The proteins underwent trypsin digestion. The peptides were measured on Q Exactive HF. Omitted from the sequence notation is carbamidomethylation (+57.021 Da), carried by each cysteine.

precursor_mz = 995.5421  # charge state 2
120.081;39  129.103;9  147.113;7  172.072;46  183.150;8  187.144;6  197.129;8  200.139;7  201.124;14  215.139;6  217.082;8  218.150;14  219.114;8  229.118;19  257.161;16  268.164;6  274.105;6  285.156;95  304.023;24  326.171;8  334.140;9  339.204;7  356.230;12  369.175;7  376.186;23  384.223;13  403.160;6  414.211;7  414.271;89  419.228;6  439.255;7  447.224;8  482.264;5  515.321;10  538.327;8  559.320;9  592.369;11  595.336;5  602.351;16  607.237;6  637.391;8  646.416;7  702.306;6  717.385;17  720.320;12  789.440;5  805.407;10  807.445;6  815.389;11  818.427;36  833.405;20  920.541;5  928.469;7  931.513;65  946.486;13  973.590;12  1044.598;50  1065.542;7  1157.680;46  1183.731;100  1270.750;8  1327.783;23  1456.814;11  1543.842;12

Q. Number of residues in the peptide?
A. Its length is 19 residues.

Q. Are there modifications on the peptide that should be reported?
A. No, none.

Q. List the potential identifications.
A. LDFASEGLLILTDSTPVAK
Confidence: 0.99

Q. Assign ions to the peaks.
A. 120.08: immonium F; 129.10: y1-H2O; 147.11: y1; 187.14: internal LT-CO; 197.13: internal PV; 200.14: y2-H2O; 201.12: a2; 215.14: internal LT; 217.08: internal SE; 218.15: y2; 219.11: internal FA; 229.12: b2; 268.16: internal PVA; 274.11: internal SEG; 334.14: internal DFA; 376.19: b3; 414.27: y4; 419.23: a4; 447.22: b4; 515.32: y5; 602.35: y6; 702.31: b7-H2O; 717.39: y7; 720.32: b7; 805.41: a8; 815.39: b8-H2O; 818.43: y8; 833.41: b8; 928.47: b9-H2O; 931.51: y9; 946.49: b9; 1044.60: y10; 1157.68: y11; 1270.75: y12; 1327.78: y13; 1456.81: y14; 1543.84: y15